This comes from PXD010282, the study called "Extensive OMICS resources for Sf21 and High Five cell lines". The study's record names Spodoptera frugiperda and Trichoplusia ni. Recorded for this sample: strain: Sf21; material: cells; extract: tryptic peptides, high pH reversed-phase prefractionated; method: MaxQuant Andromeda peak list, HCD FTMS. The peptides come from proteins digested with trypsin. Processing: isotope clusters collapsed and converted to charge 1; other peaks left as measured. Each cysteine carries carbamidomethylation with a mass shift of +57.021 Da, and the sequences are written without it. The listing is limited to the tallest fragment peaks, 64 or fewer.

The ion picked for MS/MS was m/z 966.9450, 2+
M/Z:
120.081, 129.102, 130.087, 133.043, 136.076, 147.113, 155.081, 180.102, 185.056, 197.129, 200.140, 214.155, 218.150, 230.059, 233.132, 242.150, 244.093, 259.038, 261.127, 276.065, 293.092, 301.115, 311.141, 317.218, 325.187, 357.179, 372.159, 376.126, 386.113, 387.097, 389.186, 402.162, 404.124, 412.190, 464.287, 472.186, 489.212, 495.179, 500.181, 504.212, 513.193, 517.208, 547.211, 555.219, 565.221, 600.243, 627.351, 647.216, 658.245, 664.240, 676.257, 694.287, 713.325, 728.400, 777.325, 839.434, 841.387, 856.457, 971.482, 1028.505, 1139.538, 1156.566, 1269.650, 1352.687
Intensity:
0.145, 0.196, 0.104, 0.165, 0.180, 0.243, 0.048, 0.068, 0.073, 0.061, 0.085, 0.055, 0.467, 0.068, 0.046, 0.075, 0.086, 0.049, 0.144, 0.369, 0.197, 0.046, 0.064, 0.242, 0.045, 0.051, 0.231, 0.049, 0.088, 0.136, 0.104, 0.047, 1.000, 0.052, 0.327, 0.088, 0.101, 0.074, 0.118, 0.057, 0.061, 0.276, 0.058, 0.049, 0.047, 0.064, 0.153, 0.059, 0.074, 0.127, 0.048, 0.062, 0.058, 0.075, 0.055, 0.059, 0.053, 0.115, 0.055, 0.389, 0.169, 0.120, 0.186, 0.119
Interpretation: CDQLM(+15.99)LQGDQTYFVAK
Certainty: high, 99%
Elemental formula: C83H129N21O28S2 | Mass error: -0.1 ppm | Share of listed intensity explained: 83% | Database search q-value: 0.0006 | Measured neutral mass: 1931.875 Da | Order not fixed by the main ion series: C1-D2
Peak identities:
404.124,b3
218.150,y2
1028.505,y9
276.065,b2
464.287,y4
517.208,b4
147.113,y1
317.218,y3
129.102,y1-H2O
1269.650,y11
136.076,imm. Y
1139.538,y10-NH3
133.043,a1
627.351,y5
120.081,imm. F
261.127,int(LM(+15.99))
387.097,b3-NH3
664.240,b5
1156.566,y10
1352.687,y12-CH4SO
500.181,b4-NH3
856.457,y7
389.186,int(QLM(+15.99))
130.087,y1-NH3
489.212,a4
386.113,b3-H2O
244.093,int(DQ)
200.140,y2-H2O
242.150,int(QL)
728.400,y6
311.141,int(YF)
600.243,b5-CH4SO
647.216,b5-NH3
839.434,y7-NH3
713.325,b6-CH4SO
504.212,int(DQLM(+15.99))
214.155,int(QL-CO)
777.325,b6
971.482,y8
841.387,b7-CH4SO
412.190,int(TYF)
357.179,int(DQL)
376.126,a3
402.162,int(GDQT)
233.132,int(LM(+15.99)-CO)
301.115,int(QGD)